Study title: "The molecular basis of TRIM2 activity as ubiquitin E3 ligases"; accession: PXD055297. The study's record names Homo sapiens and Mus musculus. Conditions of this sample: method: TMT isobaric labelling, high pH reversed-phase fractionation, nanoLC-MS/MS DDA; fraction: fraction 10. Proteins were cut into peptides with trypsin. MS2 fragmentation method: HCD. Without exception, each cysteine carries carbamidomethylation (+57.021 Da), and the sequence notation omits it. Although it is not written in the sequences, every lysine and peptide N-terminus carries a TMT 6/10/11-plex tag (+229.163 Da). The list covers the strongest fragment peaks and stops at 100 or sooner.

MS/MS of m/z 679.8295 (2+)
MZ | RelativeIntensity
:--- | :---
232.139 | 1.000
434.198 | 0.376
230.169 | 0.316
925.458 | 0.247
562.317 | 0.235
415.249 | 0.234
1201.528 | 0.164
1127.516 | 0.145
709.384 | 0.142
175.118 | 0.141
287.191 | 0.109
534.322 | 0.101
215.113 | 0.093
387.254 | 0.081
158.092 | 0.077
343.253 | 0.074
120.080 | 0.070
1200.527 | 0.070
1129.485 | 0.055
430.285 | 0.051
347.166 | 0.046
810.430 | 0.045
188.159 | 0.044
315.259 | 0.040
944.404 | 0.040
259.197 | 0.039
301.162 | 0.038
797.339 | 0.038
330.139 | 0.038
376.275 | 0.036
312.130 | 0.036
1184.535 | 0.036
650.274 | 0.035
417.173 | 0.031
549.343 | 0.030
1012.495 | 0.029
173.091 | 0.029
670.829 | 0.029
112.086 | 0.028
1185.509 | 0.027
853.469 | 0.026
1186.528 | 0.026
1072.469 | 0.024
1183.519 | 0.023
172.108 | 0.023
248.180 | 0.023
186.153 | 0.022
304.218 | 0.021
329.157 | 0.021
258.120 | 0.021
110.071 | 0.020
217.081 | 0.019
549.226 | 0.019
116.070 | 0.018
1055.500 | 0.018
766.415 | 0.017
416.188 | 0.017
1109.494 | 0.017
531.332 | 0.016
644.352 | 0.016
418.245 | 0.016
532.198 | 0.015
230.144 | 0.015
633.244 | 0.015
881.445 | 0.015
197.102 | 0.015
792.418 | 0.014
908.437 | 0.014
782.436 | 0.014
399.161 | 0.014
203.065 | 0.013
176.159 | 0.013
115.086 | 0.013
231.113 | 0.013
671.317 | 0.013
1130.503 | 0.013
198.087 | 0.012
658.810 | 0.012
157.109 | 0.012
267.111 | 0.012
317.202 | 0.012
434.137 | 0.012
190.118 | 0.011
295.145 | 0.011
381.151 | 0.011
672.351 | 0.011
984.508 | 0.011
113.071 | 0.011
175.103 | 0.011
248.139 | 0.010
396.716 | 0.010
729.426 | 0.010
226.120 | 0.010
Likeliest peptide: GQFFTDSN(+0.98)GR
Confidence: high, 99%
Precursor mass error: -1.5 ppm
From protein: Lysosomal alpha-mannosidase (Man2b1, O09159)
Species: Mus musculus
Observed mass: 1357.644 Da
Residues whose order the peaks leave open: none
Labelled peaks: imm R-NH3 112.09, imm F 120.08, y1-H2O+ 157.11, y1-NH3+ 158.09, y1+ 175.12, internal DS 203.07, y2-NH3+ 215.11, internal TD 217.08, intact tag 230.17, y2+ 232.14, a1+ 259.20, b1+ 287.19, internal FF 295.15, y3-H2O+ 329.16, y3-NH3+ 330.14, y3+ 347.17, a2+ 387.25, b2+ 415.25, y4-H2O+ 416.19, y4-NH3+ 417.17, y4+ 434.20, y5-NH3+ 532.20, a3+ 534.32, y5+ 549.23, b3+ 562.32, y6-NH3+ 633.24, y6+ 650.27, p-H2O++ 670.83, p-NH3++ 671.32, b4+ 709.38, a5+ 782.44, b5-H2O+ 792.42, y7+ 797.34, b5+ 810.43, b6-NH3+ 908.44, b6+ 925.46, y8+ 944.40, b7+ 1012.50, y9+ 1072.47, b8+ 1127.52, b9+ 1184.54